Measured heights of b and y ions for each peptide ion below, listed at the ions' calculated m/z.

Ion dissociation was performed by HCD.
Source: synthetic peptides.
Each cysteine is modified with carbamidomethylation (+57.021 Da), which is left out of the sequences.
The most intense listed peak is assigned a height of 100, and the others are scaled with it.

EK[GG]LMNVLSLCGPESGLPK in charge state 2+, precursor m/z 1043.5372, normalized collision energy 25
244.166:72% y2
357.250:6% y3
372.188:32% b2
414.271:8% y4
485.272:29% b3
501.303:11% y5
616.312:16% b4
727.398:17% y7
730.355:9% b5
784.420:47% y8
829.424:38% b6
942.508:38% b7
944.451:69% y9
979.016:5% y17^2+
1029.540:12% b8
1057.535:39% y10
1142.624:17% b9
1144.567:100% y11
1257.651:91% y12
1302.654:9% b10
1356.719:24% y13
1359.676:5% b11
1470.762:37% y14
1585.771:5% b13
1601.803:28% y15
1714.887:20% y16
1842.909:8% b16

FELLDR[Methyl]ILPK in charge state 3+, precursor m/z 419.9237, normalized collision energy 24
147.113:2% y1
244.166:23% y2
277.118:20% b2
320.729:2% y5^2+
357.250:1% y3
378.242:3% y6^2+
390.202:2% b3
434.784:17% y7^2+
451.261:1% b7^2+
491.326:100% y8^2+
555.848:48% y9^2+
640.450:1% y5
755.477:2% y6
868.561:4% y7
901.514:2% b7

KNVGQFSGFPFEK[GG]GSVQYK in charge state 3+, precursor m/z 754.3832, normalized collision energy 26
147.113:10% y1
243.145:2% b2
310.176:13% y2
342.214:4% b3
438.235:7% y3
462.251:10% y7^2+
483.246:3% b9^2+
526.772:5% y8^2+
527.294:7% b5
531.772:7% b10^2+
537.303:4% y4
624.335:6% y5
648.833:100% y10^2+
669.828:3% b12^2+
674.362:8% b6
681.357:38% y6
722.367:8% y11^2+
750.878:4% y12^2+
761.394:14% b7
790.896:6% b13^2+
818.416:23% b8
819.407:11% b14^2+
912.457:5% b16^2+
923.495:19% y7
931.957:13% y15^2+
960.468:6% y16^2+
965.484:65% b9
976.487:8% b17^2+
1010.002:7% y17^2+
1052.537:13% y8
1058.018:3% b18^2+
1067.024:4% y18^2+
1199.605:11% y9
1209.605:7% b11
1296.658:19% y10
1338.648:5% b12

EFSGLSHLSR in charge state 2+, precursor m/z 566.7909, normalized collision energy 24
175.119:10% y1
262.151:29% y2
277.118:33% b2
364.150:10% b3
375.235:24% y3
385.219:19% y7^2+
421.172:5% b4
428.735:100% y8^2+
502.270:43% y9^2+
512.294:38% y4
534.256:14% b5
599.326:95% y5
712.410:14% y6
758.347:5% b7
769.432:38% y7
856.464:100% y8
871.431:10% b8

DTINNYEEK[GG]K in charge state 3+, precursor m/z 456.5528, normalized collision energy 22
147.113:6% y1
217.082:44% b2
389.251:9% y2
405.703:8% y5^2+
444.209:6% b4
462.725:12% y6^2+
518.293:33% y3
519.746:69% y7^2+
558.252:23% b5
576.288:100% y8^2+
626.812:14% y9^2+
647.336:52% y4
721.315:9% b6
810.399:19% y5
924.442:22% y6
1038.485:8% y7

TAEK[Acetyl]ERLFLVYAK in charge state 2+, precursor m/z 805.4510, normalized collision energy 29
147.113:60% y1
173.092:11% b2
218.150:80% y2
302.135:1% b3
381.213:100% y3
435.738:6% b7^2+
472.240:3% b4
480.282:24% y4
509.272:25% b8^2+
565.814:50% b9^2+
593.366:11% y5
615.348:22% b10^2+
654.887:11% y10^2+
696.880:4% b11^2+
719.409:9% y11^2+
732.398:3% b12^2+
740.434:4% y6
754.927:4% y12^2+
757.384:6% b6
870.468:10% b7
1009.619:4% y8
1017.536:27% b8
1130.620:52% b9
1138.662:4% y9
1229.689:96% b10
1308.767:3% y10
1392.752:39% b11
1437.810:4% y11
1463.789:25% b12

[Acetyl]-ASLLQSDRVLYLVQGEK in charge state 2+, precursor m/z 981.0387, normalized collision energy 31
147.113:82% y1
201.087:35% b2
276.155:21% y2
314.171:69% b3
333.177:100% y3
427.255:35% b4
461.235:100% y4
506.775:11% b9^2+
560.304:62% y5
563.317:19% b10^2+
602.856:35% y10^2+
644.848:34% b11^2+
673.388:36% y6
836.451:33% y7
913.474:11% b8
1012.542:34% b9
1125.626:71% b10
1204.705:13% y10
1288.690:82% b11
1401.774:66% b12
1406.764:14% y12
1500.842:90% b13
1534.822:19% y13
1628.901:36% b14
1814.965:12% b16

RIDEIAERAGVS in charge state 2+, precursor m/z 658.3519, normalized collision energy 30
106.050:4% y1
205.118:6% y2
270.192:7% b2
385.219:100% b3
489.278:26% y5
492.267:33% b8^2+
514.262:23% b4
527.786:5% b9^2+
556.296:12% b10^2+
605.831:69% b11^2+
627.346:29% b5
689.358:11% y7
698.383:9% b6
802.442:28% y8
827.426:19% b7
931.484:72% y9
1046.511:15% y10
1159.595:14% y11